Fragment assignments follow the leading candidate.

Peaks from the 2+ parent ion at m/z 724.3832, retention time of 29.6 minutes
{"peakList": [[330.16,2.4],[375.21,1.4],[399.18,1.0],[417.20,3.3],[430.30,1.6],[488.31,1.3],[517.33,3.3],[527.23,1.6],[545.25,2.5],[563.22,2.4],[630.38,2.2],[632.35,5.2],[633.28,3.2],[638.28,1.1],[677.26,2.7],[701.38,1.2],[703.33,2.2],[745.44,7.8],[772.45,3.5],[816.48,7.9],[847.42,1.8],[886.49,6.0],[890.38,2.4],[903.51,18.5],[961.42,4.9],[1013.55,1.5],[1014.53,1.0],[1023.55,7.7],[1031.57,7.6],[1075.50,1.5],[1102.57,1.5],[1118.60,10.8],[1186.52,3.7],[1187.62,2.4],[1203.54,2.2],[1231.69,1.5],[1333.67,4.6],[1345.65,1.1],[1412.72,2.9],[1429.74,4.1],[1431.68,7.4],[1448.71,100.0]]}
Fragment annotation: 430.30 [y4], 517.33 [y5 +S], 632.35 [y6 +D], 745.44 [y7 +L], 816.48 [y8 +A], 903.51 [y9 +S], 1031.57 [y10 +Q], 1118.60 [y11 +S], 1231.69 [y12 +L], 330.16 [b3 +TDL], 417.20 [b4 +S], 545.25 [b5 +Q], 703.33 [b7 +SA], 886.49 [y9-NH3], 1013.55 [y10-H2O], 1014.53 [y10-NH3], 399.18 [b4-H2O]
Candidate: TDLSQSALDSAVLK
Conf.: 99%
Modifications: none
Elemental formula: C61H106N16O24
Calculated mass: 1446.7566 Da
Precursor error: -3.3 ppm
Explained intensity: 33%
Cleavages seen: 9 of 13
From protein: pyridoxal kinase (PDIGIT_LOCUS5166, A0A9W4UCC0)
Position in protein: 225-238
Precursor neutral mass: 1446.752 Da
Likely interfering peptide: DFYHNAAAALEVK, 2+, precursor 724.86. Ions: 488.31 [y4], 563.22 [b4], 630.38 [y6], 677.26 [b5], 890.38 [b8], 961.42 [b9], 1023.55 [y10], 1203.54 [b11]

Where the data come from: The origin of the sample is Periconia digitata. Recorded for this sample: strain: Y3 (CNCM I-4278); material: mycelium. The enzyme used for digestion was trypsin. Mass spectrometer used: timsTOF Pro.